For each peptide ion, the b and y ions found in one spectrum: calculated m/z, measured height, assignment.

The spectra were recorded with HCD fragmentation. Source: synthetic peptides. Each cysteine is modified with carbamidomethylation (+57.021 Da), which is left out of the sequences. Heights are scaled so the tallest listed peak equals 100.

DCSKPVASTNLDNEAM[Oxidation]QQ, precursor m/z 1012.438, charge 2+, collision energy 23
147.076 : 15 <y1>; 275.135 : 81 <y2>; 276.065 : 12 <b2>; 363.097 : 29 <b3>; 422.170 : 100 <y3>; 491.192 : 24 <b4>; 493.208 : 46 <y4>; 622.250 : 17 <y5>;
687.313 : 69 <b6>; 736.293 : 23 <y6>; 758.350 : 66 <b7>; 766.338 : 10 <b14++>; 801.857 : 14 <b15++>; 831.394 : 10 <y15++>; 845.382 : 27 <b8>; 851.320 : 27 <y7>;
874.910 : 20 <y16++>; 875.375 : 33 <b16++>; 939.404 : 79 <b17++>; 946.430 : 14 <b9>; 954.925 : 8 <y17++>; 964.404 : 20 <y8>; 1060.473 : 25 <b10>; 1078.447 : 15 <y9>;
1173.557 : 53 <b11>; 1179.495 : 10 <y10>; 1266.527 : 20 <y11>; 1288.584 : 23 <b12>; 1337.564 : 12 <y12>; 1402.627 : 12 <b13>; 1531.669 : 10 <b14>; 1533.685 : 8 <y14>

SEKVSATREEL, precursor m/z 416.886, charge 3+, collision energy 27
132.102 : 48 <y1>; 217.082 : 28 <b2>; 261.145 : 2 <y2>; 266.142 : 6 <b5++>; 301.661 : 5 <b6++>; 324.172 : 4 <y5++>; 345.177 : 13 <b3>; 352.185 : 2 <b7++>;
359.690 : 3 <y6++>; 430.235 : 12 <b8++>; 444.245 : 36 <b4>; 494.757 : 21 <b9++>; 516.788 : 29 <y9++>; 531.277 : 20 <b5>; 546.288 : 36 <y4>; 559.278 : 100 <b10++>;
581.309 : 9 <y10++>; 602.314 : 10 <b6>; 647.336 : 80 <y5>; 718.373 : 27 <y6>; 805.405 : 27 <y7>; 904.473 : 13 <y8>

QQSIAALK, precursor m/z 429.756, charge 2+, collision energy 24
147.113 : 32 <y1>; 257.124 : 8 <b2>; 260.197 : 24 <y2>; 331.234 : 28 <y3>; 365.727 : 2 <y7++>; 402.271 : 91 <y4>; 515.355 : 18 <y5>; 602.387 : 100 <y6>;
712.399 : 3 <b7>; 730.446 : 6 <y7>

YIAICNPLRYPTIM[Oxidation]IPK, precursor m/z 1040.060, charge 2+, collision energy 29
147.113 : 8 <y1>; 244.166 : 100 <y2>; 277.155 : 13 <b2>; 348.192 : 21 <b3>; 357.250 : 11 <y3>; 461.276 : 5 <b4>; 504.285 : 10 <y4>; 617.369 : 3 <y5>;
621.307 : 2 <b5>; 632.829 : 3 <b10++>; 731.879 : 6 <b12++>; 735.349 : 5 <b6>; 788.421 : 7 <b13++>; 815.470 : 7 <y7>; 861.939 : 24 <b14++>; 866.468 : 4 <y14++>;
901.986 : 9 <y15++>; 918.481 : 4 <b15++>; 978.533 : 4 <y8>; 1101.587 : 16 <b9>; 1134.634 : 2 <y9>; 1264.651 : 15 <b10>; 1344.771 : 5 <y11>; 1462.751 : 5 <b12>;
1575.835 : 9 <b13>; 1618.844 : 5 <y13>; 1722.871 : 6 <b14>; 1731.928 : 2 <y14>; 1835.955 : 21 <b15>

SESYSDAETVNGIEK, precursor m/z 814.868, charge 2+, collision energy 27
147.113 : 8 <y1>; 217.082 : 46 <b2>; 276.155 : 16 <y2>; 304.114 : 35 <b3>; 446.261 : 11 <y4>; 560.304 : 30 <y5>; 659.372 : 13 <y6>; 663.315 : 20 <y12++>;
669.236 : 9 <b6>; 706.831 : 20 <y13++>; 760.420 : 46 <y7>; 869.316 : 5 <b8>; 889.463 : 46 <y8>; 960.500 : 56 <y9>; 1075.527 : 64 <y10>; 1162.559 : 100 <y11>;
1325.622 : 21 <y12>; 1412.654 : 27 <y13>

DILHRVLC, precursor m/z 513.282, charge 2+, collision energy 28
179.048 : 40 <y1>; 229.118 : 44 <b2>; 292.133 : 15 <y2>; 318.185 : 8 <b5++>; 342.202 : 5 <b3>; 342.684 : 43 <y5++>; 367.719 : 21 <b6++>; 391.201 : 1 <y3>;
399.226 : 89 <y6++>; 424.261 : 26 <b7++>; 455.768 : 12 <y7++>; 479.261 : 6 <b4>; 547.302 : 36 <y4>; 635.362 : 9 <b5>; 684.361 : 100 <y5>; 734.431 : 16 <b6>;
797.445 : 79 <y6>; 847.515 : 26 <b7>

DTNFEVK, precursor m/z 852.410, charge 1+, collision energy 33
147.113 : 19 <y1>; 217.082 : 23 <b2>; 246.181 : 54 <y2>; 331.125 : 100 <b3>; 375.224 : 27 <y3>; 478.193 : 84 <b4>; 522.292 : 36 <y4>; 607.236 : 59 <b5>;
636.335 : 14 <y5>; 706.304 : 12 <b6>; 737.383 : 22 <y6>

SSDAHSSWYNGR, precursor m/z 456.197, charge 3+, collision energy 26
175.071 : 33 <b2>; 175.119 : 7 <y1>; 232.140 : 15 <y2>; 249.601 : 1 <b5++>; 255.127 : 9 <y4++>; 290.098 : 2 <b3>; 293.117 : 1 <b6++>; 346.183 : 74 <y3>;
348.167 : 2 <y5++>; 429.672 : 5 <b8++>; 498.194 : 13 <b5>; 503.728 : 46 <y8++>; 509.247 : 88 <y4>; 539.247 : 25 <y9++>; 585.226 : 7 <b6>; 596.760 : 100 <y10++>;
640.276 : 93 <y11++>; 672.258 : 13 <b7>; 695.326 : 25 <y5>; 782.358 : 28 <y6>; 858.338 : 12 <b8>; 869.390 : 62 <y7>; 1006.449 : 2 <y8>

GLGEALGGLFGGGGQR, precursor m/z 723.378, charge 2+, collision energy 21
171.113 : 5 <b2>; 175.119 : 5 <y1>; 228.134 : 5 <b3>; 303.178 : 2 <y2>; 357.177 : 16 <b4>; 360.199 : 4 <y3>; 417.220 : 7 <y4>; 428.214 : 28 <b5>;
474.242 : 13 <y5>; 509.775 : 3 <y11++>; 531.263 : 48 <y6>; 541.298 : 55 <b6>; 545.294 : 7 <y12++>; 598.320 : 19 <b7>; 609.815 : 5 <y13++>; 638.326 : 26 <y14++>;
655.341 : 8 <b8>; 678.332 : 53 <y7>; 694.868 : 1 <y15++>; 768.425 : 21 <b9>; 791.416 : 11 <y8>; 848.437 : 30 <y9>; 905.459 : 100 <y10>; 915.493 : 14 <b10>;
972.515 : 5 <b11>; 1018.543 : 28 <y11>; 1029.536 : 2 <b12>; 1086.558 : 2 <b13>; 1089.580 : 16 <y12>; 1271.638 : 2 <b15>; 1275.644 : 2 <y14>

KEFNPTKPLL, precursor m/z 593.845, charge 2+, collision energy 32
132.102 : 5 <y1>; 245.186 : 20 <y2>; 258.145 : 15 <b2>; 334.721 : 4 <y6++>; 342.239 : 100 <y3>; 405.213 : 26 <b3>; 423.229 : 5 <b7++>; 470.334 : 26 <y4>;
471.756 : 23 <b8++>; 519.256 : 21 <b4>; 528.298 : 23 <b9++>; 571.381 : 5 <y5>; 616.309 : 6 <b5>; 668.434 : 64 <y6>; 717.357 : 26 <b6>; 782.477 : 12 <y7>;
845.452 : 73 <b7>; 929.545 : 19 <y8>; 942.504 : 1 <b8>; 1055.588 : 3 <b9>; 1058.588 : 12 <y9>

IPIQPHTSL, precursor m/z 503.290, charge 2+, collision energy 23
132.102 : 2 <y1>; 211.144 : 10 <b2>; 219.134 : 5 <y2>; 320.182 : 4 <y3>; 324.228 : 3 <b3>; 343.703 : 1 <b6++>; 394.227 : 10 <b7++>; 398.222 : 3 <y7++>;
437.743 : 24 <b8++>; 446.748 : 100 <y8++>; 452.287 : 5 <b4>; 457.241 : 1 <y4>; 554.293 : 12 <y5>; 682.352 : 6 <y6>; 686.398 : 6 <b6>; 787.446 : 3 <b7>;
795.436 : 12 <y7>; 874.478 : 2 <b8>; 892.489 : 14 <y8>

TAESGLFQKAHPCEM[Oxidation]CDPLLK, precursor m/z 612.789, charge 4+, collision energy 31
147.113 : 27 <y1>; 173.092 : 79 <b2>; 260.197 : 30 <y2>; 302.135 : 6 <b3>; 373.281 : 3 <y3>; 470.334 : 100 <y4>; 559.272 : 3 <b6>; 585.361 : 3 <y5>;
585.799 : 1 <b11++>; 591.254 : 3 <y9++>; 630.628 : 4 <y15+++>; 639.780 : 61 <y10++>; 668.323 : 3 <y16+++>; 687.330 : 7 <y17+++>; 708.309 : 3 <y11++>; 716.341 : 23 <y18+++>;
743.828 : 4 <y12++>; 759.355 : 36 <y19+++>; 778.862 : 3 <b14++>; 783.034 : 17 <y20+++>; 807.875 : 10 <y13++>; 834.399 : 1 <b8>; 852.379 : 1 <b15++>; 871.905 : 10 <y14++>;
892.427 : 4 <y7>; 945.439 : 17 <y15++>; 989.908 : 3 <b17++>; 1021.469 : 4 <y8>; 1030.492 : 4 <y17++>; 1033.531 : 3 <b10>; 1074.008 : 3 <y18++>; 1181.500 : 1 <y9>;
1278.553 : 9 <y10>